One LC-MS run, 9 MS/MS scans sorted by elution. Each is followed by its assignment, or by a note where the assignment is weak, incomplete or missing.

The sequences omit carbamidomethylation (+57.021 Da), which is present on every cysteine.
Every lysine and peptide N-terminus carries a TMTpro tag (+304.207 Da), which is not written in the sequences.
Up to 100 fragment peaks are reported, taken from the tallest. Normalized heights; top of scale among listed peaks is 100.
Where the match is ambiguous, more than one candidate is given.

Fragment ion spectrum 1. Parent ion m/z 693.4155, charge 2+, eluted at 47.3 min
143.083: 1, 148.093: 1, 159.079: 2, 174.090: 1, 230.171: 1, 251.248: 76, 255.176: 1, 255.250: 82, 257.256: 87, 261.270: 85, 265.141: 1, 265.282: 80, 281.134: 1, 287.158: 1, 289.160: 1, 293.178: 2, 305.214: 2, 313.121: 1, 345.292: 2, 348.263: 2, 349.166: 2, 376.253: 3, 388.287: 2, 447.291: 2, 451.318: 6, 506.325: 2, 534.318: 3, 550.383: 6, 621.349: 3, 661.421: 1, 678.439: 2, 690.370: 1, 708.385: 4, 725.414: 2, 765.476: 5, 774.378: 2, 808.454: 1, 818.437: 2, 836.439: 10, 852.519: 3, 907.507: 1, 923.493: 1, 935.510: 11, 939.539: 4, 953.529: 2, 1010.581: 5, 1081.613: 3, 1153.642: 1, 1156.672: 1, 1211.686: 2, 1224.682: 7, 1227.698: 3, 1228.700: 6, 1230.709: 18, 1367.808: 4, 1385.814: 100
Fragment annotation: y1 (451.318), y2 (550.383), y3 (678.439), y4 (765.476), y5 (852.519), y6 (939.539), y7 (1010.581), b1 (376.253), b2 (447.291), b3 (534.318), b4 (621.349), b5 (708.385), b6 (836.439), b7 (935.510), y3-NH3 (661.421), b5-H2O (690.370), b6-H2O (818.437), a1 (348.263), a3 (506.325), a7 (907.507), precursor (1385.814), cleaved tag (305.214)
Suggested sequence: AASSSQVK
Confidence: probable
Lower-ranked matches: none
Stretches of unproven order: none

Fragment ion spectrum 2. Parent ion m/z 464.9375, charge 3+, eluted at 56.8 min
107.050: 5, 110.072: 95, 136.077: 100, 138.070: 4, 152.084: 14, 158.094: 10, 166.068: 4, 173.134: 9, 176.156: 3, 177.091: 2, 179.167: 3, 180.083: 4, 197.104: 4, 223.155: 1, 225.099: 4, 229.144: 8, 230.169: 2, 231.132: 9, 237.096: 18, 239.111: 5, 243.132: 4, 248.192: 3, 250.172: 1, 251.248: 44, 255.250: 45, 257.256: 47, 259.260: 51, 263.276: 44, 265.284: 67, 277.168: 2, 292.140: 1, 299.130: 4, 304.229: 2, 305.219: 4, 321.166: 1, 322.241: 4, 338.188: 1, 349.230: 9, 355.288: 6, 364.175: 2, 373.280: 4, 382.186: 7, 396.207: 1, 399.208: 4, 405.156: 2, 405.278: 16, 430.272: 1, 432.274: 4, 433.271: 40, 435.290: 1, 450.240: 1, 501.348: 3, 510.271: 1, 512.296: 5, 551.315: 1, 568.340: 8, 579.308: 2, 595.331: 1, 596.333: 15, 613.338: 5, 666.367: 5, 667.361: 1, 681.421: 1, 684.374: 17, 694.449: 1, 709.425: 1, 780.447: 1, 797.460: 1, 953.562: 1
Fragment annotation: y3 (399.208), y4 (512.296), y5 (613.338), y6 (684.374), y7 (797.460), b1 (433.271), b2 (596.333), b4 (780.447), y1-NH3 (158.094), y3-NH3 (382.186), y5-H2O (595.331), y6-H2O (666.367), b2-NH3 (579.308), a1 (405.278), a2 (568.340), a3 (681.421), int. HS-CO (197.104), int. HS (225.099), immonium H (110.072), immonium Y (136.077)
Suggested sequence: QYIATIHSR
Confidence: secure
Lower-ranked matches: none
Stretches of unproven order: H7-R9

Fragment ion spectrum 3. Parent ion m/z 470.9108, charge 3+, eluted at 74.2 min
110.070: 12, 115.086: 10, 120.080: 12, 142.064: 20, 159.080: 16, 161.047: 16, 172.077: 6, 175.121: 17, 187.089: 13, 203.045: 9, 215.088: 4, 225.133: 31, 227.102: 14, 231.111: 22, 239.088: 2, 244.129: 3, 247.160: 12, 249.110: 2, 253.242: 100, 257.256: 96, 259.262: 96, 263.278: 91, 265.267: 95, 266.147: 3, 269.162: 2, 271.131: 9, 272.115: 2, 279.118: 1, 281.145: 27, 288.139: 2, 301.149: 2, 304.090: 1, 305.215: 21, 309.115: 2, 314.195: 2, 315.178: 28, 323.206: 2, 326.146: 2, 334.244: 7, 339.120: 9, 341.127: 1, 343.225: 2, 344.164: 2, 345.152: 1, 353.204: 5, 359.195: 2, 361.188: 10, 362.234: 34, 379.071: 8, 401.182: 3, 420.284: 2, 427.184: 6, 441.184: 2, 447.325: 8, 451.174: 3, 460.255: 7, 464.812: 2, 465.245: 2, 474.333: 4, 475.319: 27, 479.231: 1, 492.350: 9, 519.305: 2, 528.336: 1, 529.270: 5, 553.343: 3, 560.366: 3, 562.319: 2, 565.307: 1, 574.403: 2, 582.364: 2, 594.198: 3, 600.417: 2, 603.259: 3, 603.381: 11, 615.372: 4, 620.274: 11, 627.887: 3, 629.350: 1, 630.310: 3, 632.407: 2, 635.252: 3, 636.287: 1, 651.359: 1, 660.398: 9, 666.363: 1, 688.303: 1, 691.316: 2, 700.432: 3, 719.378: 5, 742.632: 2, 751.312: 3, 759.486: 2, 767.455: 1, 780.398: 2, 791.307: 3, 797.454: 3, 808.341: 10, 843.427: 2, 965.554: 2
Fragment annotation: y1 (175.121), y3 (361.188), y4 (460.255), y5 (620.274), y6 (751.312), y7 (808.341), b1 (362.234), b2 (475.319), b3 (603.381), b4 (660.398), y5-NH3 (603.259), y7-NH3 (791.307), a1 (334.244), a2 (447.325), a4 (632.407), cleaved tag (305.215)
Suggested sequence: GLQGMCVGER
Confidence: probable
Lower-ranked matches: none
Stretches of unproven order: G8-E9

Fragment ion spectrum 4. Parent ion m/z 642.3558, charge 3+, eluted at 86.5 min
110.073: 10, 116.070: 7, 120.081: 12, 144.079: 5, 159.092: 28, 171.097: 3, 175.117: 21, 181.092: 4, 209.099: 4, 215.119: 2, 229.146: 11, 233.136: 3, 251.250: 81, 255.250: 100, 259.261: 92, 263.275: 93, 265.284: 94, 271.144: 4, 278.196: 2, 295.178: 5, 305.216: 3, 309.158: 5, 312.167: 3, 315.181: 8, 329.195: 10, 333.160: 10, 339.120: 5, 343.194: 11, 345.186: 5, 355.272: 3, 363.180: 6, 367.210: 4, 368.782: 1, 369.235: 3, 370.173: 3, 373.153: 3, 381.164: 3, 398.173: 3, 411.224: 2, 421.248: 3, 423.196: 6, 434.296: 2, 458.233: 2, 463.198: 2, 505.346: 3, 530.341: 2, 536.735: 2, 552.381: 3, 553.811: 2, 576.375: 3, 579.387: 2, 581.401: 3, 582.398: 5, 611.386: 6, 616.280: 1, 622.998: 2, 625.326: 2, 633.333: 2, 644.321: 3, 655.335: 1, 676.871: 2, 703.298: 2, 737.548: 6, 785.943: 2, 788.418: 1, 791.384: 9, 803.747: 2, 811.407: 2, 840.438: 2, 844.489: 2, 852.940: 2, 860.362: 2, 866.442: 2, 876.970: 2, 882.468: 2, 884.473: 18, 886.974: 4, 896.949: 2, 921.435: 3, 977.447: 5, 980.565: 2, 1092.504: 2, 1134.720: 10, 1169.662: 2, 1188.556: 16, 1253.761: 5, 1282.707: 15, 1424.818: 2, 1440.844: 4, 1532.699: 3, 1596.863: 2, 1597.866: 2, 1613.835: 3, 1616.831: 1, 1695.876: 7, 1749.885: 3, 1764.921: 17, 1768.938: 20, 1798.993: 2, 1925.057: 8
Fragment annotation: y1 (175.117), y3 (329.195), y4 (458.233), y5 (644.321), y6 (791.384), y8 (977.447), y10 (1188.556), b8 (1596.863), y3-NH3 (312.167), precursor (1925.057), immonium F (120.081), immonium W (159.092), cleaved tag (305.216), b8 iso1 (1597.866)
Suggested sequence: KPNGEFWEPGR
Confidence: probable
Lower-ranked matches: none
Stretches of unproven order: P2-N3, G4-E5, P9-G10

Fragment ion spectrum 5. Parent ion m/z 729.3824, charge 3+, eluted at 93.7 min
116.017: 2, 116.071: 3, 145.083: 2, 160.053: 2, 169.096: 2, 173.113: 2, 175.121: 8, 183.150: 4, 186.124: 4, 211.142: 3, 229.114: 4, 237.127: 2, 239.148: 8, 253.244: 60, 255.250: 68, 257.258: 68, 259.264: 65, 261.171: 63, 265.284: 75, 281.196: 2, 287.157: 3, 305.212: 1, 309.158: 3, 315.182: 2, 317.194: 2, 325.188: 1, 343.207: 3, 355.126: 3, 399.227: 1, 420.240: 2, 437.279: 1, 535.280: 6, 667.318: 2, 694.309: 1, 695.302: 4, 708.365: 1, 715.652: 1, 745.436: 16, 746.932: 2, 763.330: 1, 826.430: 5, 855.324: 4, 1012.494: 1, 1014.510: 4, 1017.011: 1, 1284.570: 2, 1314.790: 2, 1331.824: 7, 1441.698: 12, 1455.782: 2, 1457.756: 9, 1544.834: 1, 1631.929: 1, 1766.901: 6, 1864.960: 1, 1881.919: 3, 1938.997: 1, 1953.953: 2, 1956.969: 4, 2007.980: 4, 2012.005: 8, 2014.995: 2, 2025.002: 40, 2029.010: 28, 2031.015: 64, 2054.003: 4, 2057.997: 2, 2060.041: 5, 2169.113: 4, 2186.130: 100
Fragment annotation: y1 (175.121), y6 (745.436), y9 (1331.824), y12 (1766.901), b1 (420.240), b3 (695.302), b4 (855.324), b7 (1441.698), b9^2+ (826.430), b11 (1864.960), b12 (2012.005), y9-NH3 (1314.790), precursor (2186.130), cleaved tag (305.212)
Suggested sequence: DDCCPGKPLNVFR
Confidence: probable
Lower-ranked matches: none
Stretches of unproven order: D2-C3, P5-K7, P8-L9, N10-V11

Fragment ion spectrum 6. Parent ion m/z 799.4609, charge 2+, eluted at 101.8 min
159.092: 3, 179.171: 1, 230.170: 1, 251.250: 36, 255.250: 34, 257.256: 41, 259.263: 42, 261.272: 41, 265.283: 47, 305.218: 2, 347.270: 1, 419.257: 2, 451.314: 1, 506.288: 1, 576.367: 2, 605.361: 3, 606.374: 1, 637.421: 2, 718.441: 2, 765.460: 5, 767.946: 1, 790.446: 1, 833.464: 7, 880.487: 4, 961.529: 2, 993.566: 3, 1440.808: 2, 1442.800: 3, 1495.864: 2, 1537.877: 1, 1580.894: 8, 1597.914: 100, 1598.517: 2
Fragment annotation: y1 (451.314), y3 (765.460), y4 (880.487), y5 (993.566), b1 (419.257), b2 (506.288), b3 (605.361), b4 (718.441), b5 (833.464), b6 (961.529), precursor-H2O^2+ (790.446), precursor (1597.914), immonium W (159.092)
Suggested sequence: NSVIDQWK
Confidence: probable
Lower-ranked matches: none
Stretches of unproven order: none

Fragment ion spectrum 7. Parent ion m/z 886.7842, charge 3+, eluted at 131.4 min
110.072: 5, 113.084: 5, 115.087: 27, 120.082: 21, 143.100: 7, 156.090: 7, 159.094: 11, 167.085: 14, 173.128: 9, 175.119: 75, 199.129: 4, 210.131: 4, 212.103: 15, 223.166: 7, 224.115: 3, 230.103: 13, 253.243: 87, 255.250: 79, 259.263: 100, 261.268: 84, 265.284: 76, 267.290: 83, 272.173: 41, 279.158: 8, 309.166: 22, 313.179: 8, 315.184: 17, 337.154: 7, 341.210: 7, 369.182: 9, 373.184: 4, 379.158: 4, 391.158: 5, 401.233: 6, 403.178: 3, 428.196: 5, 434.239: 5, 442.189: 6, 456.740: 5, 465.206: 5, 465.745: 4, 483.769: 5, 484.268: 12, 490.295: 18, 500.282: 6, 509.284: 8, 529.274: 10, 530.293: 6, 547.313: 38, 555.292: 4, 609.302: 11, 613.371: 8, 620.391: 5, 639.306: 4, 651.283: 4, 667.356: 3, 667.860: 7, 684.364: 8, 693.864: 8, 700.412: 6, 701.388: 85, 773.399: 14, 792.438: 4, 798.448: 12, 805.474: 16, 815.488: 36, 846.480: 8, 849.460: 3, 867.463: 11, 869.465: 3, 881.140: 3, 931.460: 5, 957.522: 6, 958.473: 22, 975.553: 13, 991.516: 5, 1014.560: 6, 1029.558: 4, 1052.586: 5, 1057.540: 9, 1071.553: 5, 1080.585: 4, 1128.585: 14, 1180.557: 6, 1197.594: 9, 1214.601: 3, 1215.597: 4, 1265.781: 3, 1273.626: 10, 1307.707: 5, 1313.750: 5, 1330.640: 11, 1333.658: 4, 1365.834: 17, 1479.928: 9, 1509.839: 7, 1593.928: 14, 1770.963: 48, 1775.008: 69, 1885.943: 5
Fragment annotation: y1 (175.119), y2 (272.173), y4 (500.282), y5 (613.371), y6 (773.399), y8 (1014.560), y9 (1071.553), y11 (1273.626), y12 (1330.640), b2 (490.295), b3 (547.313), b5 (701.388), b6 (798.448), b7 (958.473), b8 (1057.540), b9 (1128.585), b10 (1215.597), b17 (1885.943), y3-H2O (369.182), y7-NH3 (869.465), b3-NH3 (530.293), b5-NH3 (684.364), b10-H2O (1197.594), int. GPG (212.103), int. PCVA (428.196)
Suggested sequence: GQGPGPCVASLGSDGQLCLLDPR
Confidence: secure
Lower-ranked matches: none
Stretches of unproven order: G1-Q2, P4-G5, S13-D14, Q16-L17, L20-D21

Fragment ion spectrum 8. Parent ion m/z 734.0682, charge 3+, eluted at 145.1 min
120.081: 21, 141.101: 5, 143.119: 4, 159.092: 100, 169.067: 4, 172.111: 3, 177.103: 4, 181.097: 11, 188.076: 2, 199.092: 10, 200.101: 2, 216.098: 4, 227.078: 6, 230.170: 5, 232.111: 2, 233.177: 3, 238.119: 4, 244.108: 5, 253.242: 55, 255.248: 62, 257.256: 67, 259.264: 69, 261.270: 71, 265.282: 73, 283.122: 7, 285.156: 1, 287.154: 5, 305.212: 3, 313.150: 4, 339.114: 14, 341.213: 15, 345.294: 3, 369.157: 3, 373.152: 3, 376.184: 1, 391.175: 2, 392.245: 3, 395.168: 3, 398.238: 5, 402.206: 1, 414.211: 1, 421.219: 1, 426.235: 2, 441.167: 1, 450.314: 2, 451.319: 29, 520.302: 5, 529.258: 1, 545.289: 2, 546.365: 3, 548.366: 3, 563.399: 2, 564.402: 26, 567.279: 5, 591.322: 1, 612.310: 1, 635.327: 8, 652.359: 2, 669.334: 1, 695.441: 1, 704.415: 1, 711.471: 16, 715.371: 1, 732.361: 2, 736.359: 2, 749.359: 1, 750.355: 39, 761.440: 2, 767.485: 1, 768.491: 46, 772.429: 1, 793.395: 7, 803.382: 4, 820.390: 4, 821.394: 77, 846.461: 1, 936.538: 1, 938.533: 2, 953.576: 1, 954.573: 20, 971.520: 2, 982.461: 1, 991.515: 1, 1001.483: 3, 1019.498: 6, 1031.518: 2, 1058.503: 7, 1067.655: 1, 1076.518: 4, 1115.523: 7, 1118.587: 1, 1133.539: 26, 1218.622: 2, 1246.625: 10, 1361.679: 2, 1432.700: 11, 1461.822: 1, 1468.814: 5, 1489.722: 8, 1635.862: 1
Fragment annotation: y1 (451.319), y2 (564.402), y3 (711.471), y4 (768.491), y5 (954.573), y6 (1067.655), b1 (392.245), b2 (520.302), b3 (635.327), b4 (750.355), b5 (821.394), b7 (1019.498), b8 (1076.518), b9 (1133.539), b10 (1246.625), b11 (1432.700), b12 (1489.722), b5-H2O (803.382), b7-H2O (1001.483), b8-H2O (1058.503), b9-H2O (1115.523), a5 (793.395), a10 (1218.622), int. TGG (216.098), int. WG (244.108), int. PTGG (313.150), int. WGF (391.175), int. GGIW (414.211), int. PTGGI (426.235), int. PTGGIW (612.310), immonium F (120.081), immonium W (159.092), cleaved tag (305.212)
Suggested sequence: SQDDAPTGGIWGFIK
Confidence: secure
Lower-ranked matches: none
Stretches of unproven order: P6-T7

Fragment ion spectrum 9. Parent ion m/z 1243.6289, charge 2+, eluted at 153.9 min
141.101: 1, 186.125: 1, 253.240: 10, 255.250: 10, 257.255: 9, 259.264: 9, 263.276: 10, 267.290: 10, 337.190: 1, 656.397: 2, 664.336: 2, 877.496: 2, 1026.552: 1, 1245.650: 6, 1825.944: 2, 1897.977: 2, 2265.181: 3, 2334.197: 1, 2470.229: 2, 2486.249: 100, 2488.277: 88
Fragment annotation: y6 (656.397), y10 (1026.552), precursor (2486.249)
Suggested sequence: MAVFGFETSADTGPDGTLLPR
Confidence: uncertain
Lower-ranked matches: none

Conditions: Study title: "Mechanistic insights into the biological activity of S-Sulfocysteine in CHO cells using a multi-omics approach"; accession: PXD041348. Biological source: Cricetulus griseus. Protease for the digest: trypsin. MS used: timsTOF Pro.